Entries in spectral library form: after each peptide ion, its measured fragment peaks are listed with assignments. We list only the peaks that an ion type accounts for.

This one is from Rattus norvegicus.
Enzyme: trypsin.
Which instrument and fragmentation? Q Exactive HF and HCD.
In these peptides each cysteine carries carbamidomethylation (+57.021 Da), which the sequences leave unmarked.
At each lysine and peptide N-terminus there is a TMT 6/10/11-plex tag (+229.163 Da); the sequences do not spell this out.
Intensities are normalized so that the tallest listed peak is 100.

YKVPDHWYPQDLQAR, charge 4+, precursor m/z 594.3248
101.071   9.9 (immonium Q)
110.072   52.5 (immonium H)
112.087   6.8 (immonium R-NH3)
136.076   16.7 (immonium Y)
159.092   97.1 (immonium W)
175.119   50.9 (y1)
230.171   35.8 (whole tag)
400.234   14.6 (b6+++)
414.224   19.2 (y7++)
462.267   13.3 (b7+++)
487.298   17.1 (y4)
531.325   87.0 (b5++)
599.855   100.0 (b6++)
602.328   12.4 (y5)
692.896   9.7 (b7++)
713.355   6.0 (y6-NH3)
730.385   17.4 (y6)
827.438   95.2 (y7)
990.505   14.7 (y8)
Probability correct: 0.99

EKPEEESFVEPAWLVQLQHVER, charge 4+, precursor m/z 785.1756
101.072   8.1 (immonium Q)
102.056   7.6 (immonium E)
110.072   27.9 (immonium H)
120.081   21.8 (immonium F)
159.092   82.7 (immonium W)
175.119   16.7 (y1)
230.171   34.5 (whole tag)
355.177   12.4 (int. PAW)
540.287   16.9 (y4)
644.348   15.8 (b7++)
668.350   20.0 (y5)
717.881   40.1 (b8++)
767.414   38.5 (b9++)
781.435   30.6 (y6)
831.938   100.0 (b10++)
880.464   14.5 (b11++)
892.467   8.2 (y7-NH3)
909.492   46.8 (y7)
915.983   76.4 (b12++)
1008.560   42.9 (y8)
1121.647   21.7 (y9)
Probability correct: 0.99